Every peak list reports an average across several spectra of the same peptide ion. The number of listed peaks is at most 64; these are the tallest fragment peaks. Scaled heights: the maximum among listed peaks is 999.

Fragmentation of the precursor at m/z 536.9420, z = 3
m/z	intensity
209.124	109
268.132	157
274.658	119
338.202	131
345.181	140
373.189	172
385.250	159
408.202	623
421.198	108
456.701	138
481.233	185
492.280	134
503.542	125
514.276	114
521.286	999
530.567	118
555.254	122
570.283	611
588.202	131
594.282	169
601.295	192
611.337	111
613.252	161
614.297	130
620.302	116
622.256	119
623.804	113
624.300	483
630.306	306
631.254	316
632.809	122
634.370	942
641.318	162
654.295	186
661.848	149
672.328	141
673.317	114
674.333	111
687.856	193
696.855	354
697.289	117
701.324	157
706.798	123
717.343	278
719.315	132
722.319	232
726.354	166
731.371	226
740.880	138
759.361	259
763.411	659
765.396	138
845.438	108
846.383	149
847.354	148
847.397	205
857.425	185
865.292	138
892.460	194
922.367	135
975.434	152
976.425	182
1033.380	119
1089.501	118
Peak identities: b3 = 345.18, y4 = 408.20, y5 = 521.29, b5 = 570.28, b10^2+ = 601.30, y11-H2O^2+ = 623.80, y11-NH3^2+ = 624.30, internal-PQFQ(deam)E = 631.25, y11^2+ = 632.81, y6 = 634.37, y12-H2O^2+ = 687.86, y12^2+ = 696.86, b6 = 717.34, y7 = 763.41, b7 = 846.38, y8 = 892.46, b8 = 975.43, b8 13C = 976.43
First choice: DTKPQFQ(deam)EIISSSK
ID confidence: 99%
Other contenders: none
Mods: deamidation on Q7
Molecular formula: C70H113N17O26
Calculated monoisotopic mass: 1607.8043 Da
Bonds covered: 8 of 13
Protein's organism: Zea mays

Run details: The sample was prepared from Zea mays. The method of fragmentation was CID.